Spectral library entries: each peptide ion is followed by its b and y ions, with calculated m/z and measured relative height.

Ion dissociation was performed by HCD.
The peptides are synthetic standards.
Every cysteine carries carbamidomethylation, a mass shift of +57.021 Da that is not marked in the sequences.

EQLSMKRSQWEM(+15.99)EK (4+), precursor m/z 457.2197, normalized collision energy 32
147.113;315 [y1]
212.099;246 [y3^2+]
258.108;26 [b2]
276.155;101 [y2]
413.205;26 [y9^3+]
423.191;333 [y3]
456.885;148 [y10^3+]
485.895;1000 [y11^3+]
523.590;366 [y12^3+]
552.233;166 [y4]
555.256;214 [y8^2+]
619.303;487 [y9^2+]
684.824;267 [y10^2+]
728.340;361 [y11^2+]
738.313;68 [y5]

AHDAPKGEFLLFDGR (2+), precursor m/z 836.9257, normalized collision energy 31
175.119;64 [y1]
209.103;703 [b2]
232.140;736 [y2]
324.130;1000 [b3]
347.167;67 [y3]
395.167;677 [b4]
492.220;26 [b5]
494.236;103 [y4]
533.769;14 [b10^2+]
591.319;48 [y10^2+]
607.320;95 [y5]
620.315;45 [b6]
639.846;210 [y11^2+]
675.364;126 [y12^2+]
677.337;16 [b7]
720.404;58 [y6]
732.878;220 [y13^2+]
801.407;256 [y14^2+]
806.379;80 [b8]
867.472;134 [y7]
953.448;29 [b9]
996.515;62 [y8]
1053.536;310 [y9]
1066.532;44 [b10]
1179.616;43 [b11]
1181.631;111 [y10]
1278.684;963 [y11]
1326.684;20 [b12]
1349.721;303 [y12]
1441.711;92 [b13]
1464.748;254 [y13]

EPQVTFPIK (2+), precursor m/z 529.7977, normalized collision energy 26
147.113;135 [y1]
227.103;9 [b2]
260.197;30 [y2]
303.186;14 [y5^2+]
352.721;2 [y6^2+]
355.161;8 [b3]
357.250;603 [y3]
416.750;64 [y7^2+]
454.230;3 [b4]
465.276;113 [y8^2+]
504.318;378 [y4]
555.277;4 [b5]
605.366;1000 [y5]
702.346;12 [b6]
704.434;362 [y6]
832.493;170 [y7]
912.483;2 [b8]
929.545;3 [y8]

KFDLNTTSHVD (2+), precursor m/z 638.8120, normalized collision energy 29
134.045;7 [y1]
233.113;148 [y2]
276.171;94 [b2]
370.172;210 [y3]
391.198;114 [b3]
457.204;112 [y4]
504.282;55 [b4]
522.759;1000 [b9^2+]
572.293;396 [b10^2+]
574.765;6 [y10^2+]
618.325;22 [b5]
659.299;109 [y6]
719.372;17 [b6]
773.342;139 [y7]
820.420;58 [b7]
886.427;122 [y8]
907.452;312 [b8]
1001.453;232 [y9]
1044.511;156 [b9]
1148.522;229 [y10]

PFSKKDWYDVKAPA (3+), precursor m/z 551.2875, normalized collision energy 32
187.108;1000 [y2]
245.128;131 [b2]
258.145;151 [y3]
332.160;40 [b3]
352.192;30 [b6^2+]
386.240;81 [y4]
445.232;36 [b7^2+]
460.255;28 [b4]
485.308;82 [y5]
584.277;93 [b9^2+]
600.335;50 [y6]
633.811;48 [b10^2+]
697.859;66 [b11^2+]
703.377;43 [b6]
704.367;116 [y12^2+]
733.377;164 [b12^2+]
777.901;66 [y13^2+]

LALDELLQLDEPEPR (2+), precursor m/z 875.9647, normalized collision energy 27
175.119;20 [y1]
185.128;260 [b2]
272.172;385 [y2]
298.213;83 [b3]
401.214;37 [y3]
413.239;169 [b4]
492.243;6 [y8^2+]
498.267;746 [y4]
542.282;468 [b5]
548.785;9 [y9^2+]
605.327;7 [y10^2+]
627.310;432 [y5]
655.366;569 [b6]
669.849;8 [y11^2+]
727.362;9 [y12^2+]
742.337;696 [y6]
768.450;218 [b7]
783.904;47 [y13^2+]
819.423;8 [y14^2+]
855.421;753 [y7]
896.509;248 [b8]
983.479;1000 [y8]
1009.593;118 [b9]
1096.563;837 [y9]
1124.620;73 [b10]
1209.647;302 [y10]
1253.662;59 [b11]
1338.690;147 [y11]
1453.717;203 [y12]
1479.758;16 [b13]
1566.801;52 [y13]
1637.838;8 [y14]

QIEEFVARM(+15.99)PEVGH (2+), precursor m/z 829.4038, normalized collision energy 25
156.077;801 [y1]
213.098;1000 [y2]
242.150;181 [b2]
312.167;340 [y3]
371.193;102 [b3]
441.209;26 [y4]
500.235;110 [b4]
506.256;12 [y9^2+]
538.262;421 [y5]
560.776;23 [b9^2+]
579.790;36 [y10^2+]
644.311;73 [y11^2+]
647.304;94 [b5]
673.824;60 [b11^2+]
685.297;114 [y6]
708.832;186 [y12^2+]
723.358;39 [b12^2+]
746.372;92 [b6]
751.869;67 [b13^2+]
765.375;79 [y13^2+]
817.409;36 [b7]
841.398;155 [y7]
912.436;270 [y8]
973.510;103 [b8]
1011.504;139 [y9]
1120.546;188 [b9]
1158.572;121 [y10]
1287.615;67 [y11]
1346.641;127 [b11]
1416.658;124 [y12]
1445.709;265 [b12]
1502.731;209 [b13]

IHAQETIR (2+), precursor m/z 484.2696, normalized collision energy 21
175.119;27 [y1]
251.150;558 [b2]
322.187;115 [b3]
389.251;27 [y3]
427.728;766 [y7^2+]
450.246;23 [b4]
518.293;46 [y4]
579.289;16 [b5]
646.352;151 [y5]
680.336;6 [b6]
717.389;1000 [y6]
793.420;13 [b7]
854.448;20 [y7]

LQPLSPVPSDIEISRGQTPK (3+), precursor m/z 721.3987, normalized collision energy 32
147.113;66 [y1]
242.150;385 [b2]
244.166;186 [y2]
564.822;70 [y10^2+]
714.378;1000 [y13^2+]
763.912;78 [y14^2+]
812.439;538 [y15^2+]
855.955;590 [y16^2+]
886.510;35 [y8]
912.497;78 [y17^2+]
961.023;659 [y18^2+]
1015.553;66 [y9]
1128.637;73 [y10]
1427.749;264 [y13]

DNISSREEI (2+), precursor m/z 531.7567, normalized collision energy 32
132.102;78 [y1]
230.077;813 [b2]
261.145;3 [y2]
343.161;55 [b3]
360.680;2 [y6^2+]
417.222;15 [y7^2+]
430.193;14 [b4]
466.209;2 [b8^2+]
546.288;40 [y4]
633.320;275 [y5]
673.326;13 [b6]
720.352;1000 [y6]
802.369;18 [b7]
833.436;254 [y7]
931.412;53 [b8]
947.479;2 [y8]

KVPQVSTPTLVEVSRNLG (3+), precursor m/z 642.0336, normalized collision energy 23
189.123;101 [y2]
228.171;96 [b2]
323.188;63 [y6^2+]
437.243;89 [y8^2+]
459.267;160 [y4]
526.311;268 [b10^2+]
546.299;558 [y5]
552.350;81 [b5]
575.845;426 [b11^2+]
592.835;111 [y11^2+]
639.382;53 [b6]
640.366;416 [b12^2+]
645.368;776 [y6]
689.901;113 [b13^2+]
740.430;164 [b7]
774.410;968 [y7]
811.467;261 [b15^2+]
868.489;1000 [b16^2+]
873.479;374 [y8]
938.531;288 [b9]
986.563;53 [y9]
1051.615;527 [b10]
1150.683;115 [b11]
1279.726;61 [b12]

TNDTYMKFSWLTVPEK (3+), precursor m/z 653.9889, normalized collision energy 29
147.113;211 [y1]
216.098;281 [b2]
276.155;48 [y2]
331.125;122 [b3]
373.208;1000 [y3]
472.277;167 [y4]
573.324;393 [y5]
617.845;130 [y10^2+]
683.365;90 [y11^2+]
686.408;291 [y6]
726.276;32 [b6]
764.897;233 [y12^2+]
815.421;210 [y13^2+]
872.488;110 [y7]
872.934;439 [y14^2+]
929.956;107 [y15^2+]
959.520;93 [y8]
1106.588;133 [y9]
1234.683;52 [y10]
1274.551;42 [b10]

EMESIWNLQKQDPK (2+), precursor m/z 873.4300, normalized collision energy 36
147.113;178 [y1]
244.166;1000 [y2]
261.090;204 [b2]
359.193;24 [y3]
390.133;69 [b3]
477.165;67 [b4]
487.251;74 [y4]
590.249;15 [b5]
615.346;162 [y5]
678.867;15 [y11^2+]
743.405;72 [y6]
776.328;23 [b6]
856.489;97 [y7]
970.532;174 [y8]
1156.611;174 [y9]
1269.695;16 [y10]
1356.727;16 [y11]
1502.694;17 [b12]